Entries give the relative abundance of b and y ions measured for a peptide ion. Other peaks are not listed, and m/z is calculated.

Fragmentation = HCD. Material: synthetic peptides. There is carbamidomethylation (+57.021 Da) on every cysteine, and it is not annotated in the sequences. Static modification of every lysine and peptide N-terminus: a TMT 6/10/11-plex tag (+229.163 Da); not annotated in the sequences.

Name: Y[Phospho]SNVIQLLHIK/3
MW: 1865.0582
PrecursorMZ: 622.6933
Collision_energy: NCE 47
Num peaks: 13
313.713 14 y3^2
376.276 100 y1
473.200 23 b1
489.360 73 y2
560.232 11 b2
626.419 29 y3
674.275 99 b3
739.503 7 y4
773.343 73 b4
852.587 2 y5
886.427 25 b5
1014.486 13 b6
1127.570 2 b7

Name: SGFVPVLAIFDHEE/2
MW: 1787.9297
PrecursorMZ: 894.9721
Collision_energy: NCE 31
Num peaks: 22
277.103 3 y2
317.202 9 b1
374.224 6 b2
414.162 79 y3
521.292 35 b3
529.189 43 y4
620.361 100 b4
676.257 39 y5
717.413 3 b5
756.924 33 b12^2
789.341 16 y6
816.482 37 b6
821.446 60 b13^2
860.378 12 y7
929.566 27 b7
973.463 6 y8
1000.603 41 b8
1113.687 27 b9
1169.584 13 y10
1260.755 9 b10
1268.652 2 y11
1375.782 21 b11

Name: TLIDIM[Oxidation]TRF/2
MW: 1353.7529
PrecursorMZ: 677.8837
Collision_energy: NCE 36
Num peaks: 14
166.086 2 y1
322.187 5 y2
331.218 18 b1
423.235 5 y3
444.302 21 b2
557.386 14 b3
595.344 3 b8^2
672.413 100 b4
683.354 12 y5
785.497 24 b5
911.466 2 y7
932.532 3 b6
1024.550 2 y8
1033.580 2 b7

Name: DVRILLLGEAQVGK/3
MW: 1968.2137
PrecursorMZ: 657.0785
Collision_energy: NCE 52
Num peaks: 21
300.687 94 b3^2
345.197 98 b1
357.229 22 b4^2
376.276 37 y1
413.771 30 b5^2
433.297 100 y2
444.266 32 b2
470.313 17 b6^2
526.855 6 b7^2
532.366 33 y3
555.366 23 b8^2
600.367 11 b3
619.887 12 b9^2
655.406 3 b10^2
660.424 5 y4
713.451 3 b4
731.461 3 y5
826.535 5 b5
939.619 3 b6
1109.724 2 b8
1238.767 2 b9

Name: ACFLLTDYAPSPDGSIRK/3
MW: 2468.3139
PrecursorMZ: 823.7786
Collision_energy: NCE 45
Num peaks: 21
301.207 41 b1
376.276 67 y1
395.261 33 y5^2
461.238 68 b2
501.301 8 y7^2
532.377 5 y2
593.343 11 y9^2
608.306 100 b3
710.393 4 y11^2
721.390 91 b4
789.514 49 y5
834.474 29 b5
904.541 3 y6
935.522 8 b6
1001.594 13 y7
1050.549 50 b7
1088.626 7 y8
1185.679 23 y9
1213.612 6 b8
1256.716 8 y10
1419.779 5 y11

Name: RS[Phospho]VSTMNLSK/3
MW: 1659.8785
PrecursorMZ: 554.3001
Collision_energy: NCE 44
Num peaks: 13
193.639 32 b1^2
277.138 43 b2^2
326.673 4 b3^2
370.189 2 b4^2
376.276 57 y1
386.271 15 b1
463.308 100 y2
543.254 5 b7^2
554.815 4 y8^2
576.392 24 y3
690.435 17 y4
821.475 5 y5
922.523 2 y6

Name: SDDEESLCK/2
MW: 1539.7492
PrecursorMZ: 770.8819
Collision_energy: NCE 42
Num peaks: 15
317.202 16 b1
376.276 46 y1
432.229 55 b2
536.306 50 y2
547.256 100 b3
649.390 14 y3
676.299 27 b4
736.422 26 y4
805.341 40 b5
865.465 11 y5
892.373 36 b6
994.508 14 y6
1005.457 10 b7
1109.535 6 y7
1165.488 4 b8

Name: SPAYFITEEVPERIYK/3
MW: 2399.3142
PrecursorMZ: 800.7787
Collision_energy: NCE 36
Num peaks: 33
317.202 96 b1
376.276 74 y1
404.766 21 y4^2
485.292 22 b3
517.813 21 y6^2
539.339 26 y2
567.348 100 y7^2
631.869 34 y8^2
648.355 47 b4
652.423 17 y3
696.390 6 y9^2
746.914 19 y10^2
795.424 73 b5
803.456 19 y11^2
808.524 6 y4
874.956 8 b13^2
876.990 19 y12^2
908.508 29 b6
958.522 21 y13^2
994.041 11 y14^2
1009.556 11 b7
1013.030 6 b15^2
1034.620 37 y6
1042.567 98 y15^2
1133.688 12 y7
1138.598 19 b8
1262.731 11 y8
1267.641 29 b9
1366.709 10 b10
1391.773 10 y9
1492.821 20 y10
1605.905 9 y11
1752.973 5 y12

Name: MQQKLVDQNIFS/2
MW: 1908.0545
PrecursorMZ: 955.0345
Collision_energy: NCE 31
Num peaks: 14
253.118 2 y2
361.211 5 b1
489.269 3 b2
593.873 15 b6^2
617.328 2 b3
651.386 64 b7^2
715.416 17 b8^2
772.437 100 b9^2
828.979 69 b10^2
902.513 29 b11^2
974.586 2 b4
1087.670 3 b5
1186.738 3 b6
1301.765 3 b7

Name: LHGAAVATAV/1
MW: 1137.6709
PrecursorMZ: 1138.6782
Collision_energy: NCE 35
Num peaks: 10
343.254 67 b1
480.313 52 b2
537.335 48 b3
608.372 79 b4
679.409 100 b5
778.477 49 b6
796.431 5 y9
849.514 25 b7
950.562 7 b8
1021.599 3 b9

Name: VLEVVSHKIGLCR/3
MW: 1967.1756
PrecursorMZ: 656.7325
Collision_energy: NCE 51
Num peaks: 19
175.119 54 y1
329.239 61 b1
335.150 7 y2
442.323 37 b2
448.234 3 y3
505.255 17 y4
571.365 100 b3
600.348 3 y8^2
618.339 15 y5
649.882 1 y9^2
670.434 43 b4
699.416 2 y10^2
769.502 20 b5
820.479 3 y12^2
856.534 14 b6
975.597 6 y6
1112.656 3 y7
1199.688 6 y8
1298.756 3 y9